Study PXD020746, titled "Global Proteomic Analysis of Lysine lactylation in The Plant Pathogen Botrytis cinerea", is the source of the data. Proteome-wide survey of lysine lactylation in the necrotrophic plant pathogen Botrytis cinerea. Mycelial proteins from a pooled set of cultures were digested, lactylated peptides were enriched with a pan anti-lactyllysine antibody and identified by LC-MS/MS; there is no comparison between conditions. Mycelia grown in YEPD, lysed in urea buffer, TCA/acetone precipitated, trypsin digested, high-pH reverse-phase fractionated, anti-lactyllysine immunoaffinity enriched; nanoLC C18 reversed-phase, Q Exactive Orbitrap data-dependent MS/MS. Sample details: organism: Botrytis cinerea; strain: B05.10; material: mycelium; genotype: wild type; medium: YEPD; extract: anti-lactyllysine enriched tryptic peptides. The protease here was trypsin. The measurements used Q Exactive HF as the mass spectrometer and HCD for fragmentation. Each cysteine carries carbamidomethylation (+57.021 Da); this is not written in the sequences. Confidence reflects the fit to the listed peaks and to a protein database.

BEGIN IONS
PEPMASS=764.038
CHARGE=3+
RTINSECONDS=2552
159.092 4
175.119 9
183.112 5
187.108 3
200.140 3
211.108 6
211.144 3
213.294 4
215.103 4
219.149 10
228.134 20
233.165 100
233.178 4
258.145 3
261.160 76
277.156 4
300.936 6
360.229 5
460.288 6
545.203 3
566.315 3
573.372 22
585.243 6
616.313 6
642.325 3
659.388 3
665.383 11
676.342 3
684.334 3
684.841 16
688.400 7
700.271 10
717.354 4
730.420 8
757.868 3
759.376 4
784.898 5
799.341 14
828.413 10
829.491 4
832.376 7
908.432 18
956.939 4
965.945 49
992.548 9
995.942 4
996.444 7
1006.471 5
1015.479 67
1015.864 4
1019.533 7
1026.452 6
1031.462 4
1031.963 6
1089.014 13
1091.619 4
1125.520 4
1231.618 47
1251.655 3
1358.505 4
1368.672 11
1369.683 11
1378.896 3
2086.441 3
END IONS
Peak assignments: 233.165 -> a(2) | 261.160 -> b(2) | 1015.479 -> y(17)^2 | 965.945 -> y(16)^2 | 1231.618 -> y(10) | 573.372 -> y(4) | 908.432 -> y(15)^2 | 684.841 -> y(11)^2 | 1089.014 -> y(18)^2 | 1369.683 -> y(11) iso1 | 1368.672 -> y(11) | 828.413 -> y(14)^2 | 175.119 -> y(1) | 1019.533 -> y(8) | 688.400 -> y(5) | 460.288 -> y(3) | 616.313 -> y(10)^2 | 784.898 -> y(13)^2 | 1006.471 -> y(17)-H2O^2 | 360.229 -> b(3) | 215.103 -> int(VD) | 956.939 -> y(16)-H2O^2 | 187.108 -> int(VD-CO)
Ranking: {"LFVDCSTVHPDTTEDLAK(hib)R": 0.80, "other": 0.20}